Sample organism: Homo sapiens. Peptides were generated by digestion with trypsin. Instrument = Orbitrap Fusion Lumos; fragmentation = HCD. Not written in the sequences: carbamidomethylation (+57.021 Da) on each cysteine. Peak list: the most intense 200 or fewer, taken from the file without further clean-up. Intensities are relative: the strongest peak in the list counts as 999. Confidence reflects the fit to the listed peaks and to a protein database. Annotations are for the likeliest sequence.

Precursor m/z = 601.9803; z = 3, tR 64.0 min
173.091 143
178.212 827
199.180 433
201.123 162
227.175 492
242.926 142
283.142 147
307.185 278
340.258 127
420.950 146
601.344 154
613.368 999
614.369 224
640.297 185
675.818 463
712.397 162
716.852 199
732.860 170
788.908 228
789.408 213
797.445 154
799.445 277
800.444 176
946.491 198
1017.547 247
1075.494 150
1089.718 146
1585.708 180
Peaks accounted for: 201.123 (b2) | 307.185 (y5^2) | 613.368 (y5) | 614.369 (y5 13C) | 799.445 (y7) | 800.444 (y7 13C) | 946.491 (y8) | 1017.547 (y9)
Ranked matches:
  LSTADGK[GG]AFADPEVLR (very likely, 90%)
PTMs: a diglycine remnant of ubiquitin on K7
Molecular formula: C78H126N22O27
Calculated monoisotopic mass: 1802.9163 Da
Mass error: +1.5 ppm
Explained intensity: 35%
Cleavages seen: 5 of 15
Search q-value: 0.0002
Residues whose order the peaks leave open: L1-S2, T3-K7, A10-D11, P12-R16